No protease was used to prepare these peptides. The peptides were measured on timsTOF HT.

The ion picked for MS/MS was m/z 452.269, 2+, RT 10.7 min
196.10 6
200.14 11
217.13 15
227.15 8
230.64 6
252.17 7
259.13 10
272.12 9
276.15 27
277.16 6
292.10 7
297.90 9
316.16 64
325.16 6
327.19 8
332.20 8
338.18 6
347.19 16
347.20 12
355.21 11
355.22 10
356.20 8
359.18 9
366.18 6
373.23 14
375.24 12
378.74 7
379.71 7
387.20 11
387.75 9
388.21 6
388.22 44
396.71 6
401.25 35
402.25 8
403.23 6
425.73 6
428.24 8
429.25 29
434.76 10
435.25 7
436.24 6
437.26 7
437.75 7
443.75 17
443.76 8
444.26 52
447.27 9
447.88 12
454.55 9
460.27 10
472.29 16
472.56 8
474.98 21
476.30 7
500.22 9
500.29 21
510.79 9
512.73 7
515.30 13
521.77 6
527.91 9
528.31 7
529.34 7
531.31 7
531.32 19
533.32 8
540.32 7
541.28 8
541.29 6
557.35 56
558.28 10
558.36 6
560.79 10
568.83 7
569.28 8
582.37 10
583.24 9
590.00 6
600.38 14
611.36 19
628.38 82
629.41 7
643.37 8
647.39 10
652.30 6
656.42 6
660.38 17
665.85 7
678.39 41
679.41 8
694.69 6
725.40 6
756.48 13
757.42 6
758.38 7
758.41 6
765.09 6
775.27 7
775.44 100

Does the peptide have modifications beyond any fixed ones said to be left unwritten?
No reportable modification.

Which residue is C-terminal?
The residue is glutamate (E).

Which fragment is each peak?
int AK 200.14, y4^2+ 230.64, y2-NH3 259.13, y2 276.15, int PFA 316.16, int FAI 332.20, y3 347.19, b3-H2O 355.21, b3-NH3 356.20, b3 373.23, b7^2+ 378.74, y7-NH3^2+ 379.71, y7^2+ 388.22, int FAIA 403.23, p-NH3^2+ 443.75, b4 444.26, y4 460.27, int PFAIA 500.29, y5 531.31, b5-NH3 540.32, b5 557.35, a6 600.38, b6-NH3 611.36, b6 628.38, y6-H2O 660.38, y6 678.39, b7 756.48, y7-H2O 757.42, y7-NH3 758.41, y7 775.44

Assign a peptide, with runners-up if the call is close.
1) KPFAIAKE (secure, 99%)

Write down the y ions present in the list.
y2, y3, y4, y5, y6 and y7.

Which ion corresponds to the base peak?
The peak at m/z 775.44 is y7: the last 7 residues (PFAIAKE), charge 1+.

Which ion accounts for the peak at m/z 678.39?
m/z 678.39 = y6; the last 6 residues (FAIAKE), charge 1+.